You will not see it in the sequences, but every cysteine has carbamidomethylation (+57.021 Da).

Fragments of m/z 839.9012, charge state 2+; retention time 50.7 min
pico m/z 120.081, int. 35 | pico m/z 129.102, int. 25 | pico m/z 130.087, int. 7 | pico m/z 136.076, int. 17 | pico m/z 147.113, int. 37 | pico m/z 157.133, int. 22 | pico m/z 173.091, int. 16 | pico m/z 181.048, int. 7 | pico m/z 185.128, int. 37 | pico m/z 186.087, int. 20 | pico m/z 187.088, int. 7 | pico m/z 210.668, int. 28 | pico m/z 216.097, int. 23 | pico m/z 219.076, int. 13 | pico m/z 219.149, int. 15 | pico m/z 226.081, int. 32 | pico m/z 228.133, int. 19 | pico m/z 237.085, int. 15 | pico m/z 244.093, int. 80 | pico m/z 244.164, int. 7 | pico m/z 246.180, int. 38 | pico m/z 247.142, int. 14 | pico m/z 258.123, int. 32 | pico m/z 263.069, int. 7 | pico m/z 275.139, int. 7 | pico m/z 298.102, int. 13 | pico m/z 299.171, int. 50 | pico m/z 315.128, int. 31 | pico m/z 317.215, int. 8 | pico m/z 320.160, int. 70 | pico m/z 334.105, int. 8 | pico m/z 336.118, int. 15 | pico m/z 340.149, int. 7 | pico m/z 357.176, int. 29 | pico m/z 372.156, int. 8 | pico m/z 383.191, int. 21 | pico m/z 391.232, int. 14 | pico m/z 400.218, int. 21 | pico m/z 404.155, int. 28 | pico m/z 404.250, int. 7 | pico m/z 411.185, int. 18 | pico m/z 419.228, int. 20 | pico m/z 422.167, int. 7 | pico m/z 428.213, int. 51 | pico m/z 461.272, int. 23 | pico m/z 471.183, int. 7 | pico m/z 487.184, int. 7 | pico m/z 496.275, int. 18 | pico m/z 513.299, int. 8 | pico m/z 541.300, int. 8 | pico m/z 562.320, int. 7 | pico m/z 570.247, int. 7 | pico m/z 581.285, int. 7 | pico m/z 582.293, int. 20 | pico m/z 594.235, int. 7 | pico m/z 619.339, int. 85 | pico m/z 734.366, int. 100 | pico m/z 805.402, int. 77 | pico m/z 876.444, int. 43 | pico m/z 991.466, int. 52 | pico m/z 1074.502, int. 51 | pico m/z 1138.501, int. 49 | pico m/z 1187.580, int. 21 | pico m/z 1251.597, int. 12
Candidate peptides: {"LANEIM(+15.99)DAAN(+0.98)GTGSAVK": "99%"}
Mods: oxidation on M6 and deamidation on N10 | Formula: C68H115N19O28S | Cleavages seen: 15 of 16 | Observed mass: 1677.788 Da | Order not shown by the fragments: L1-A2
Annotated peaks:
pico m/z 120.081, int. 35 = ? | pico m/z 129.102, int. 25 = y1-18 | pico m/z 130.087, int. 7 = y1-17 | pico m/z 136.076, int. 17 = ? | pico m/z 147.113, int. 37 = y1 | pico m/z 157.133, int. 22 = a2 | pico m/z 173.091, int. 16 = ? | pico m/z 181.048, int. 7 = ? | pico m/z 185.128, int. 37 = b2 | pico m/z 186.087, int. 20 = int AN | pico m/z 187.088, int. 7 = ? | pico m/z 210.668, int. 28 = ? | pico m/z 216.097, int. 23 = int GTG | pico m/z 219.076, int. 13 = ? | pico m/z 219.149, int. 15 = ? | pico m/z 226.081, int. 32 = int NE-18 | pico m/z 228.133, int. 19 = ? | pico m/z 237.085, int. 15 = ? | pico m/z 244.093, int. 80 = int NE | pico m/z 244.164, int. 7 = ? | pico m/z 246.180, int. 38 = y2 | pico m/z 247.142, int. 14 = ? | pico m/z 258.123, int. 32 = ? | pico m/z 263.069, int. 7 = int M(+15.99)D | pico m/z 275.139, int. 7 = ? | pico m/z 298.102, int. 13 = ? | pico m/z 299.171, int. 50 = b3 | pico m/z 315.128, int. 31 = int ANE | pico m/z 317.215, int. 8 = y3 | pico m/z 320.160, int. 70 = ? | pico m/z 334.105, int. 8 = int M(+15.99)DA | pico m/z 336.118, int. 15 = ? | pico m/z 340.149, int. 7 = ? | pico m/z 357.176, int. 29 = int NEI | pico m/z 372.156, int. 8 = ? | pico m/z 383.191, int. 21 = ? | pico m/z 391.232, int. 14 = ? | pico m/z 400.218, int. 21 = a4 | pico m/z 404.155, int. 28 = ? | pico m/z 404.250, int. 7 = y4 | pico m/z 411.185, int. 18 = b4-17 | pico m/z 419.228, int. 20 = ? | pico m/z 422.167, int. 7 = ? | pico m/z 428.213, int. 51 = b4 | pico m/z 461.272, int. 23 = y5 | pico m/z 471.183, int. 7 = ? | pico m/z 487.184, int. 7 = ? | pico m/z 496.275, int. 18 = ? | pico m/z 513.299, int. 8 = a5 | pico m/z 541.300, int. 8 = b5 | pico m/z 562.320, int. 7 = y6 | pico m/z 570.247, int. 7 = ? | pico m/z 581.285, int. 7 = ? | pico m/z 582.293, int. 20 = ? | pico m/z 594.235, int. 7 = ? | pico m/z 619.339, int. 85 = y7 | pico m/z 734.366, int. 100 = y8 | pico m/z 805.402, int. 77 = y9 | pico m/z 876.444, int. 43 = y10 | pico m/z 991.466, int. 52 = y11 | pico m/z 1074.502, int. 51 = y12-64 | pico m/z 1138.501, int. 49 = y12 | pico m/z 1187.580, int. 21 = ? | pico m/z 1251.597, int. 12 = y13

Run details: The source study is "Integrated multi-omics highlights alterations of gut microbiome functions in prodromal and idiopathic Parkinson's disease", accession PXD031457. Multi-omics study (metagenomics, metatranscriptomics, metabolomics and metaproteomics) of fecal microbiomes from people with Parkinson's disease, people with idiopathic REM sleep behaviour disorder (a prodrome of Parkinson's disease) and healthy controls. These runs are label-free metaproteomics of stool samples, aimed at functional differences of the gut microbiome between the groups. The sample: organism: human gut metagenome; material: feces; clinical group: idiopathic REM sleep behaviour disorder. The sample was digested using trypsin. Measured on Q Exactive HF.